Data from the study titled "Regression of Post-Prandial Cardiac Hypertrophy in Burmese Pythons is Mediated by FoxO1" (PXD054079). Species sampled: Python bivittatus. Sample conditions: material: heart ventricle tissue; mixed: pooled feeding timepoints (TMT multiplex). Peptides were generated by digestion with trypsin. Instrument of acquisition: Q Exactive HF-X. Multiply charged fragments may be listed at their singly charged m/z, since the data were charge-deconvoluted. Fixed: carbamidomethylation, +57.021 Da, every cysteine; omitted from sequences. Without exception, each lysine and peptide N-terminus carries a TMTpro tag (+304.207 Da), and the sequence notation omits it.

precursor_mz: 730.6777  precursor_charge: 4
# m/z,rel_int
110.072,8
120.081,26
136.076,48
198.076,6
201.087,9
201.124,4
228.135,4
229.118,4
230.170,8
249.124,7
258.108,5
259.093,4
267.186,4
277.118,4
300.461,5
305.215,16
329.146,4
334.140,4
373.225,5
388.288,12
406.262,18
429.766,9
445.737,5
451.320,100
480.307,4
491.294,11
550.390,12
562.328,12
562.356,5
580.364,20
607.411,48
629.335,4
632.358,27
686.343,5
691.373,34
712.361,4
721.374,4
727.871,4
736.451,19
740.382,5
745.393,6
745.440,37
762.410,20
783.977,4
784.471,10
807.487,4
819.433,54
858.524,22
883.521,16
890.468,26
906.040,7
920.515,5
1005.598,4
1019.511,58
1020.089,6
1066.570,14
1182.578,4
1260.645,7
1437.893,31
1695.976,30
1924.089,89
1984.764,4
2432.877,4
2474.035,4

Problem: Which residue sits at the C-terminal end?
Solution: K, that is, lysine.

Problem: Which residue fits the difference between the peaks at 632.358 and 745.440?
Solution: The match is leucine or isoleucine (L/I): gap 113.082, residue mass 113.084.

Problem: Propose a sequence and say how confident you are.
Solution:
#1 TPELIFKEEIDIFEGVK (confidence 0.99)

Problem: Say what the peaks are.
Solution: {"451.320": "y1", "1924.089": "b11", "607.411": "y3", "745.440": "b4", "1437.893": "b7", "1695.976": "b9", "632.358": "b3", "120.081": "Imm-F", "858.524": "b5", "736.451": "y4", "406.262": "b1", "883.521": "y5", "305.215": "whole tag", "550.390": "y2", "249.124": "internal FE-CO", "562.356": "internal KE", "229.118": "internal ID", "277.118": "internal FE", "783.977": "b8^2+", "1005.598": "b6", "334.140": "internal FEG", "259.093": "internal EE", "201.124": "internal ID-CO", "267.186": "y2-NH3^2+"}